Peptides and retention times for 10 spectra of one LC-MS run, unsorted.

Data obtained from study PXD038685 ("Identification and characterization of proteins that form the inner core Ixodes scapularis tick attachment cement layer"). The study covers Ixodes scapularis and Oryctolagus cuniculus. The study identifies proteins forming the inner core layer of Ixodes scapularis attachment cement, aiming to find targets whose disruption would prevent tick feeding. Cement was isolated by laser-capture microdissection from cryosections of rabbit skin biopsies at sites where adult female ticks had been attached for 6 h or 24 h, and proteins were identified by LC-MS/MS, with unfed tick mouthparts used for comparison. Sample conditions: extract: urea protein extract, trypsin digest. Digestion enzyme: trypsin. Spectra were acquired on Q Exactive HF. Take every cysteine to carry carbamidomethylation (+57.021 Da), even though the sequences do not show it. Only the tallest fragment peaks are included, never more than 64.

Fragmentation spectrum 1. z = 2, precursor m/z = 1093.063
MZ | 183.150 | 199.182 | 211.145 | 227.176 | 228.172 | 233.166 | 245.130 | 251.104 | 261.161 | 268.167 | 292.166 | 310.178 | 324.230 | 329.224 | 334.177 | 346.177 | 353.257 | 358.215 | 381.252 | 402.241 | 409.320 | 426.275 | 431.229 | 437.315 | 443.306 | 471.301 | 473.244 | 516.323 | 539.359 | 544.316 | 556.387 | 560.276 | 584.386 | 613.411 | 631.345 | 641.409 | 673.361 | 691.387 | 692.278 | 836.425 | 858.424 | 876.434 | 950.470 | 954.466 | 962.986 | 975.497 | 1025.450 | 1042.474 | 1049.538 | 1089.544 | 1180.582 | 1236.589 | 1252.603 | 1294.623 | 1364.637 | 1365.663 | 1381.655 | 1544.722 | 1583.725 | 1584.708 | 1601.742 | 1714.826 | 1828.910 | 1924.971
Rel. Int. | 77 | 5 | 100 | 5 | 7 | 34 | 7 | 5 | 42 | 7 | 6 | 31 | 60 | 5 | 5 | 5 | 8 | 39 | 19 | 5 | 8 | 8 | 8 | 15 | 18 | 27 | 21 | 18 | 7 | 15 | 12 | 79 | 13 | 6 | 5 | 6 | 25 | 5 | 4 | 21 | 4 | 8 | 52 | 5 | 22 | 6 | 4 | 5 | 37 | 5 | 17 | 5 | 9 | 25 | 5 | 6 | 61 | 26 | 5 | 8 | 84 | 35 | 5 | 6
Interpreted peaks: 310.178 y2 +YK; 473.244 y3 +Y; 560.276 y4 +S; 673.361 y5 +I; 836.425 y6 +Y; 950.470 y7 +N; 1049.538 y8 +V; 1180.582 y9 +M; 1294.623 y10 +N; 1381.655 y11 +S; 1544.722 y12 +Y; 1601.742 y13 +G; 1714.826 y14 +L; 1924.971 y16 +PL; 962.986 y16^2; 261.161 b2 +IF; 358.215 b3 +P; 471.301 b4 +L; 584.386 b5 +L; 641.409 b6 +G; 292.166 y2-H2O; 1364.637 y11-NH3; 1583.725 y13-H2O; 1584.708 y13-NH3; 954.466 y16-NH3^2; 233.166 a2; 443.306 a4; 556.387 a5; 613.411 a6; 183.150 internal PL-CO; 199.182 internal LL-CO; 211.145 internal PL; 227.176 internal LL; 245.130 internal FP; 251.104 internal YS; 324.230 internal PLL; 334.177 internal LGY; 381.252 internal PLLG; 544.316 internal PLLGY; 631.345 internal PLLGYS
Candidates: {"IFPLLGYSNMVNYISYYK": "99%"}
tR = 128.2 min

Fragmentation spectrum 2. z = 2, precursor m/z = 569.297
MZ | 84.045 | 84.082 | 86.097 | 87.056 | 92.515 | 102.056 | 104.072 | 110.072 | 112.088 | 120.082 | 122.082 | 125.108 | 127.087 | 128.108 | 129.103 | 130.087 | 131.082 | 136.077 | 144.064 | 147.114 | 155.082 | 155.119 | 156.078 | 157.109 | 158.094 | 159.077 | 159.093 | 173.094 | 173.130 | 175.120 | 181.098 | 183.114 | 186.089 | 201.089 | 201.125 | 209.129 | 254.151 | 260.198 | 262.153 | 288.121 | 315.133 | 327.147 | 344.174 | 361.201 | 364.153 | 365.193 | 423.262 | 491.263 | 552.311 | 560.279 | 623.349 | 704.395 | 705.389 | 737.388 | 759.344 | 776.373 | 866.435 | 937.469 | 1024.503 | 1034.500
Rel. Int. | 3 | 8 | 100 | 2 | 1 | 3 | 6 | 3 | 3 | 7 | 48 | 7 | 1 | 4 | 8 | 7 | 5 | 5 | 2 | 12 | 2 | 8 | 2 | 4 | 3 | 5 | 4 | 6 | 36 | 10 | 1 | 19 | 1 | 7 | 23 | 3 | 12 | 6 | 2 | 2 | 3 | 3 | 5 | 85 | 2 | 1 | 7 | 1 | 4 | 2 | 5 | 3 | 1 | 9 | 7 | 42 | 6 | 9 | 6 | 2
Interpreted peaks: 147.114 y1 +K; 260.198 y2 +L; 423.262 y3 +Y; 552.311 y4 +E; 623.349 y5 +A; 737.388 y6 +N; 866.435 y7 +E; 937.469 y8 +A; 1024.503 y9 +S; 201.125 b2 +LS; 129.103 y1-H2O; 130.087 y1-NH3; 183.114 b2-H2O; 254.151 b3-H2O; 173.130 a2; 131.082 internal SA-CO; 158.094 internal NA-CO; 159.077 internal SA; 173.094 internal AE-CO; 186.089 internal NA; 201.089 internal AE; 288.121 internal SAE; 315.133 internal AEN; 364.153 internal AEY; 84.045 immonium E-H2O; 84.082 immonium K-NH3; 86.097 immonium L/I; 87.056 immonium N; 102.056 immonium E; 136.077 immonium Y
Candidates: {"LSAENAEYLK": "99%"}
tR = 61.4 min

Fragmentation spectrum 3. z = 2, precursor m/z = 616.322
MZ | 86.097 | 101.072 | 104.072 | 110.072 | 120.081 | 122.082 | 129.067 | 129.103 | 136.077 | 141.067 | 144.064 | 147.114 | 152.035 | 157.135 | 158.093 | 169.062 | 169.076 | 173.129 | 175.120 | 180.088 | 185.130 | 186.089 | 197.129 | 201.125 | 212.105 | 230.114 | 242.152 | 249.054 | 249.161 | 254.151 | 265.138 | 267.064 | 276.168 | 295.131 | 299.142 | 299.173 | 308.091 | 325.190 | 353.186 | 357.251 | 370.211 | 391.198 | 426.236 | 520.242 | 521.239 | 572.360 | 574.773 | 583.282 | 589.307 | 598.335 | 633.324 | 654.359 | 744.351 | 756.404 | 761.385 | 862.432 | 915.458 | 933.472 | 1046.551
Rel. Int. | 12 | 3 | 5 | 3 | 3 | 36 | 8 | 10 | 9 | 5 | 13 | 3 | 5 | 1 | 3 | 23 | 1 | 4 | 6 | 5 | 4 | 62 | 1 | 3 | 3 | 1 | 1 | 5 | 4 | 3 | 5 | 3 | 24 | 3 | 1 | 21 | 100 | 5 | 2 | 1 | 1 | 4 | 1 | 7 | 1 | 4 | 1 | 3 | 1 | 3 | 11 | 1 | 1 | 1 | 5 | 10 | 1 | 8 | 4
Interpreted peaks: 175.120 y1 +R; 276.168 y2 +T; 391.198 y3 +D; 520.242 y4 +E; 633.324 y5 +L; 761.385 y6 +Q; 862.432 y7 +T; 933.472 y8 +A; 1046.551 y9 +L; 186.089 b2 +GQ; 299.173 b3 +L; 370.211 b4 +A; 744.351 y6-NH3; 915.458 y8-H2O; 169.062 b2-NH3; 353.186 b4-NH3; 158.093 a2; 157.135 internal LA-CO; 185.130 internal LA; 212.105 internal TQ-H2O; 230.114 internal TQ; 242.152 internal QL; 86.097 immonium L/I; 101.072 immonium Q
Candidates: {"GQLATQLEDTR": "99%"}
tR = 62.0 min

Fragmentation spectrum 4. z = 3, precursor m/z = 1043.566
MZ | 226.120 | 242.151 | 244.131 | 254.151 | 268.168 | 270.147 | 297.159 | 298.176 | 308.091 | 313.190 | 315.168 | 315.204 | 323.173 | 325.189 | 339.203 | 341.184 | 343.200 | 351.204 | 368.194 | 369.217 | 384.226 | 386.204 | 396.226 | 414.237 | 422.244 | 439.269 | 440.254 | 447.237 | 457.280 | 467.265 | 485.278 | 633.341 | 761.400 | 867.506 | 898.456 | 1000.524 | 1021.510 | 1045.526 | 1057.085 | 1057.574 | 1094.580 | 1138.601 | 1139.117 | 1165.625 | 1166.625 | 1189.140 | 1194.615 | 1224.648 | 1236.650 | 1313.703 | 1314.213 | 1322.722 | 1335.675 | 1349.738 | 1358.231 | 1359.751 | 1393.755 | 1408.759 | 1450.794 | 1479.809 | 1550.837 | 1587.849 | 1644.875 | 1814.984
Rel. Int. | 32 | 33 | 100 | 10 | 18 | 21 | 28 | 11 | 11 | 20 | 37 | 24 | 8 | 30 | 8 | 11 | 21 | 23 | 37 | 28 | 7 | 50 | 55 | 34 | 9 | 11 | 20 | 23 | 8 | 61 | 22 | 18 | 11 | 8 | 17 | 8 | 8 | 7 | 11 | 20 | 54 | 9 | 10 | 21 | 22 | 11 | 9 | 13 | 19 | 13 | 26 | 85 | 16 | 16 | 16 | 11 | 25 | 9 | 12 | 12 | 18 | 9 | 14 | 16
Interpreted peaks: 447.237 y3 +HYK; 633.341 y5 +SV; 761.400 y6 +Q; 898.456 y7 +H; 1094.580 y9 +PV; 1165.625 y10 +A; 1236.650 y11 +A; 1349.738 y12 +L; 1450.794 y13 +T; 1587.849 y14 +H; 1644.875 y15 +G; 1814.984 y17 +GL; 1057.085 y21^2; 1138.601 y22^2 +Y; 1189.140 y23^2 +T; 1224.648 y24^2 +A; 1322.722 y26^2 +PV; 1358.231 y27^2 +A; 1393.755 y28^2 +A; 244.131 b3 +TAA; 343.200 b4 +V; 414.237 b5 +A; 485.278 b6 +A; 1313.703 y26-H2O^2; 1314.213 y26-NH3^2; 226.120 b3-H2O; 325.189 b4-H2O; 396.226 b5-H2O; 467.265 b6-H2O; 1057.574 b24-H2O^2; 315.204 a4; 457.280 a6; 242.151 internal AAV; 268.168 internal APV; 297.159 internal QSV-H2O; 313.190 internal AAVA; 315.168 internal QSV; 339.203 internal VAAP; 369.217 internal PVAT; 1166.625 y10+i
Candidates: {"TAAVAAPVATYGAGLGLGHTLAAPVHQSVHYK": "99%"}
tR = 83.1 min

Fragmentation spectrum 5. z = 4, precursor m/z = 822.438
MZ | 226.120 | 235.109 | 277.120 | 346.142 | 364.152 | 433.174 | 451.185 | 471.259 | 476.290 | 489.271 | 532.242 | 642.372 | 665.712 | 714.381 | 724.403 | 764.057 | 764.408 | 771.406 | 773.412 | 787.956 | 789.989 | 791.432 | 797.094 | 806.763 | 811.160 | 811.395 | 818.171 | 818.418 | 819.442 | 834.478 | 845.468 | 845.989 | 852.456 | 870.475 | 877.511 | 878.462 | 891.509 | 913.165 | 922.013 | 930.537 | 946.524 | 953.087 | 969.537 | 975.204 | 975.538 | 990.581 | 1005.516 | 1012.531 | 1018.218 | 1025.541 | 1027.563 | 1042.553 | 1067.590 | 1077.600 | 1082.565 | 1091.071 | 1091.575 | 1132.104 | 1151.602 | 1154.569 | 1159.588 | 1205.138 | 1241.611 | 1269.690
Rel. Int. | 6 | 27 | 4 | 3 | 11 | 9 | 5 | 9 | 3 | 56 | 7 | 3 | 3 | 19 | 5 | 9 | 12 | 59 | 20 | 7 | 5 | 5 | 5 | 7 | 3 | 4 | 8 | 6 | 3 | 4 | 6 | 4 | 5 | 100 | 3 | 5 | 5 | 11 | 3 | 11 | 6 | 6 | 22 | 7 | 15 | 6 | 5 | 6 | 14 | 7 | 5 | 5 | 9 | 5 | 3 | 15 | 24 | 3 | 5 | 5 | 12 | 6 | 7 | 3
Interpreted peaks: 489.271 y5; 714.381 y7 +PQ; 771.406 y8 +G; 870.475 y9 +V; 969.537 y10 +V; 787.956 y15^2; 845.468 y16^2 +D; 930.537 y18^2 +GL; 1205.138 y22^2; 913.165 y25^3 +SLK; 975.204 y27^3 +SV; 1018.218 y28^3 +E; 235.109 b2 +SF; 364.152 b3 +E; 451.185 b4 +S; 878.462 b8; 1025.541 b9 +F; 1154.569 b10 +E; 1241.611 b11 +S; 1091.071 b19^2; 1159.588 b20^2 +H; 773.412 b20^3; 471.259 y5-H2O; 852.456 y9-H2O; 922.013 y18-NH3^2; 346.142 b3-H2O; 433.174 b4-H2O; 532.242 b5-H2O; 1082.565 b19-NH3^2; 818.171 p-NH3^4; 226.120 internal PQ; 277.120 internal FE; 476.290 internal SLKF; 818.418 p-NH3^4+i; 975.538 y27^3+i; 1091.575 b19^2+i
Candidates: {"SFESVSLKFESWGLDKLLNHVVGPQPGSTK": "99%"}
tR = 117.7 min

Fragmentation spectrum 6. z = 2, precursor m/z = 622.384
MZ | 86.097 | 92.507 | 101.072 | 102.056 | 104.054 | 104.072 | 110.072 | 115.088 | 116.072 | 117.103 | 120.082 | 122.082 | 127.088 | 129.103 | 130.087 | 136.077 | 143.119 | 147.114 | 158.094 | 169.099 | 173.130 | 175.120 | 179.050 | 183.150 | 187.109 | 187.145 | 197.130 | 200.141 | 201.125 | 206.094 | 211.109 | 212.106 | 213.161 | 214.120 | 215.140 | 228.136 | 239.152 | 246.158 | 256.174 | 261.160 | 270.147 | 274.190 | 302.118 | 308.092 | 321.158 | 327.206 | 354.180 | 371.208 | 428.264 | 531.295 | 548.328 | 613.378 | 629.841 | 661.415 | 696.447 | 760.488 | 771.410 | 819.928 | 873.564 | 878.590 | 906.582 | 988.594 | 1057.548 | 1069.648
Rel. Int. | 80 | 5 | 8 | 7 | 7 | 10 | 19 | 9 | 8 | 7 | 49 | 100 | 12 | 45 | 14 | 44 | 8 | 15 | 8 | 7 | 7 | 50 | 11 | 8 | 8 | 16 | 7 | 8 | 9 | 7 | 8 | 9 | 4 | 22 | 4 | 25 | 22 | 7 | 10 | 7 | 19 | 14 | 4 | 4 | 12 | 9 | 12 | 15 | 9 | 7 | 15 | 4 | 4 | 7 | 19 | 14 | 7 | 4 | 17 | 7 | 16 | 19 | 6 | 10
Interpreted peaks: 175.120 y1 +R; 548.328 y4 +PIY; 661.415 y5 +L; 760.488 y6 +V; 873.564 y7 +I; 988.594 y8 +D; 371.208 b3 +VRD; 696.447 b6 +IVL; 906.582 b8 +PI; 1069.648 b9 +Y; 158.094 y1-NH3; 321.158 y2-NH3; 531.295 y4-NH3; 239.152 b2-NH3; 354.180 b3-NH3; 878.590 a8; 613.378 p-H2O^2; 86.097 immonium L/I; 136.077 immonium Y
Candidates: {"VRDIVLPIYR": "99%"}
tR = 84.1 min

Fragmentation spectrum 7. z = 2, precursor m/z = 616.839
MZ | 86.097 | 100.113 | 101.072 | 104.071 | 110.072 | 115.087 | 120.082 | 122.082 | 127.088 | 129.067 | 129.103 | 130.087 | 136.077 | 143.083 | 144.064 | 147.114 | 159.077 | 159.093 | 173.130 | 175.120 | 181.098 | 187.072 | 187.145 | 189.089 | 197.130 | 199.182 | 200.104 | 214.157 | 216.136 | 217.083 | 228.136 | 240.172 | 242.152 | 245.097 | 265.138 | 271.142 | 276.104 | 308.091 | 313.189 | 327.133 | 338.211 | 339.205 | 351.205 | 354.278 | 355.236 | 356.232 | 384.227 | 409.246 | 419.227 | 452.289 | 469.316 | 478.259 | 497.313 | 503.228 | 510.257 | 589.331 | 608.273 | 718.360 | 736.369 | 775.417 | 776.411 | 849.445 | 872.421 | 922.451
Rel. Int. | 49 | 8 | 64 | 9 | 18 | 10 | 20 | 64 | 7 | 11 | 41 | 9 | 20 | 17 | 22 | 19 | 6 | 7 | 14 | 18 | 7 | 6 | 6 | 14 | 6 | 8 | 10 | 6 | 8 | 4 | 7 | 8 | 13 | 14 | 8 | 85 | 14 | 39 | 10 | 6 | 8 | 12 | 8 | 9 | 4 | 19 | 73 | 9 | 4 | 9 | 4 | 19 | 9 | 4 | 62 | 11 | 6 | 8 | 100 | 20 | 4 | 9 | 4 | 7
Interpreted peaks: 147.114 y1 +K; 419.227 y4 +GQS; 736.369 y7 +PGY; 849.445 y8 +I; 143.083 b2 +AA; 271.142 b3 +Q; 384.227 b4 +L; 497.313 b5 +I; 129.103 y1-H2O; 130.087 y1-NH3; 216.136 y2-H2O; 718.360 y7-H2O; 115.087 a2; 356.232 a4; 469.316 a5; 313.189 internal AQL; 355.236 internal QLI; 452.289 internal QLIP; 503.228 internal PGYGQ; 86.097 immonium L/I; 101.072 immonium Q; 136.077 immonium Y
Candidates: {"AAQLIPGYGQSK": "99%"}
tR = 68.2 min

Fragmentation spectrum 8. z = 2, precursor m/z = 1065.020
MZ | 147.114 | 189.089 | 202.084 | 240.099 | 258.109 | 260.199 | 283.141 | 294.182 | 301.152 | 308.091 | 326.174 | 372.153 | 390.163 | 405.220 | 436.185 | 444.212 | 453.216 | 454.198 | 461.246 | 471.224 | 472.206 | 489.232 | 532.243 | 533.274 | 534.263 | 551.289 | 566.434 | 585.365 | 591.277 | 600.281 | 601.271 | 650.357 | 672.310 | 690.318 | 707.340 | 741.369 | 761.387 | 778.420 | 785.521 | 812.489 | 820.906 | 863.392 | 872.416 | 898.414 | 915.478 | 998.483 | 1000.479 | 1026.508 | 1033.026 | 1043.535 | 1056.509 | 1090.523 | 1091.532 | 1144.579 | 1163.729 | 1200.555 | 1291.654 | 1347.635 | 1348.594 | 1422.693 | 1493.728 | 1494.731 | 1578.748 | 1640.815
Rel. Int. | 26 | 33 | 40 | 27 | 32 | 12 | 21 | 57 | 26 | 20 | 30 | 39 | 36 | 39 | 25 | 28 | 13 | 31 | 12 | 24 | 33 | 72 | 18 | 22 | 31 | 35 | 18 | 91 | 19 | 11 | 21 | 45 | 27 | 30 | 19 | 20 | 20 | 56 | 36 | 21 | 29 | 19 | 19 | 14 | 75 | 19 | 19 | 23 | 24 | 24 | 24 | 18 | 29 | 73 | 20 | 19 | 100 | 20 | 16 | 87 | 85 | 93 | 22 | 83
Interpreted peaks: 147.114 y1 +K; 294.182 y2 +F; 551.289 y4 +QE; 650.357 y5 +V; 778.420 y6 +Q; 915.478 y7 +H; 1043.535 y8 +Q; 1144.579 y9 +T; 1291.654 y10 +F; 1422.693 y11 +M; 1493.728 y12 +A; 1640.815 y13 +F; 820.906 y13^2; 189.089 b2 +ST; 390.163 b4 +SN; 489.232 b5 +V; 707.340 b7 +FA; 1578.748 b14; 405.220 y3-H2O; 533.274 y4-H2O; 534.263 y4-NH3; 761.387 y6-NH3; 1026.508 y8-NH3; 258.109 b3-H2O; 372.153 b4-H2O; 471.224 b5-H2O; 472.206 b5-NH3; 690.318 b7-NH3; 1056.509 p-NH3^2; 202.084 internal SN; 283.141 internal SNV-H2O; 301.152 internal SNV; 1494.731 y12+i
Candidates: {"STSNVFAMFTQHQVQEFK": "99%"}
tR = 103.1 min

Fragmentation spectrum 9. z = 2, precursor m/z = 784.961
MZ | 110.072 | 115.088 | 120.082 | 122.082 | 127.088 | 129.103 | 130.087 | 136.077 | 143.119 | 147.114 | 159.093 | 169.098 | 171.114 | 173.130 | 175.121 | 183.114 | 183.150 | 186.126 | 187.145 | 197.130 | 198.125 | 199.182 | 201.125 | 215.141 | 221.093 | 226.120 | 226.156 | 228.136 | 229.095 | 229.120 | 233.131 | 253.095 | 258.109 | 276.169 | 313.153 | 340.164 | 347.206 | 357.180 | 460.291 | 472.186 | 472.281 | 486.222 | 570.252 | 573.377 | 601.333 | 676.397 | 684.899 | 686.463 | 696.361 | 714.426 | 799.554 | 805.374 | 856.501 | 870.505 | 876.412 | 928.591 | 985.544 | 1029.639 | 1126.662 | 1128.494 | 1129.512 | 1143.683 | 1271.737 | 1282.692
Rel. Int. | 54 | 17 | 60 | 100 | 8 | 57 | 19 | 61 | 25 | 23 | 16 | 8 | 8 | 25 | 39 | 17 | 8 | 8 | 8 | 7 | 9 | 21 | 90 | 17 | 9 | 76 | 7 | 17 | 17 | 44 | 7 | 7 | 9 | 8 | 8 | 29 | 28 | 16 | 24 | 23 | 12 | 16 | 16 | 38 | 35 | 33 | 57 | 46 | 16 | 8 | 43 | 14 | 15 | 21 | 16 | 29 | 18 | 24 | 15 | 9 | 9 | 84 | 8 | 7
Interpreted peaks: 175.121 y1 +R; 276.169 y2 +T; 347.206 y3 +A; 460.291 y4 +L; 573.377 y5 +I; 686.463 y6 +I; 799.554 y7 +I; 928.591 y8 +E; 1029.639 y9 +T; 1143.683 y10 +N; 1271.737 y11 +Q; 684.899 y12^2 +P; 201.125 b2 +VT; 1126.662 y10-NH3; 676.397 y12-NH3^2; 183.114 b2-H2O; 173.130 a2; 340.164 internal PQN
Candidates: {"VTPQNTEIIILATR": "99%"}
tR = 93.0 min

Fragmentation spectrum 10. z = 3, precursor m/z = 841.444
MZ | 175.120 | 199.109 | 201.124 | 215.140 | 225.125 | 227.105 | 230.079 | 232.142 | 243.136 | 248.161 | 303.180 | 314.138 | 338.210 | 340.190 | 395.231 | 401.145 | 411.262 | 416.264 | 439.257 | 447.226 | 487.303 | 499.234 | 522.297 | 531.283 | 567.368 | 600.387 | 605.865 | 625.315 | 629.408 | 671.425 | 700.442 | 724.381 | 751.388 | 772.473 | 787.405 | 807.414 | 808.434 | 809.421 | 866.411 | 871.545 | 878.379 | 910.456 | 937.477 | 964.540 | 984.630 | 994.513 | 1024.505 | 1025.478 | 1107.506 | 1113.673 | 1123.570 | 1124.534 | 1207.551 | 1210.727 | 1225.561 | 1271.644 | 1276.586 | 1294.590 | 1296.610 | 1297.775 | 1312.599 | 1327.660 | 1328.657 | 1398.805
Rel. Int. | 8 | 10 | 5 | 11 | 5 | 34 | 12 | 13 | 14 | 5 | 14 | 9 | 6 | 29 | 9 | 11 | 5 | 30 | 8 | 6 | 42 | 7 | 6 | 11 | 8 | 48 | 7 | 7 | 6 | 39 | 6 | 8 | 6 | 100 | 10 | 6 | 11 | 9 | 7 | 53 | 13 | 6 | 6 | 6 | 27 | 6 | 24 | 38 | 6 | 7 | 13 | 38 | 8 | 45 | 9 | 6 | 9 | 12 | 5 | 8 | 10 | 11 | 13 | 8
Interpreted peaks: 175.120 y1 +R; 232.142 y2 +G; 303.180 y3 +A; 416.264 y4 +I; 487.303 y5 +A; 600.387 y6 +L; 671.425 y7 +A; 772.473 y8 +T; 871.545 y9 +V; 984.630 y10 +L; 1113.673 y11 +E; 1210.727 y12 +P; 605.865 y12^2; 1398.805 y14 +TS; 230.079 b2 +ND; 401.145 b4 +GN; 878.379 b9; 1225.561 b12 +FVT; 1312.599 b13 +S; 1107.506 b11-NH3; 1207.551 b12-H2O; 1294.590 b13-H2O; 199.109 internal PE-CO; 201.124 internal VT; 215.140 internal EL-CO; 225.125 internal EL-H2O; 227.105 internal PE; 243.136 internal EL; 314.138 internal SPE; 340.190 internal PEL; 439.257 internal PELV; 625.315 internal PATHAF
Candidates: {"NDGNPATHAFVTSPELVTALAIAGR": "99%"}
tR = 108.7 min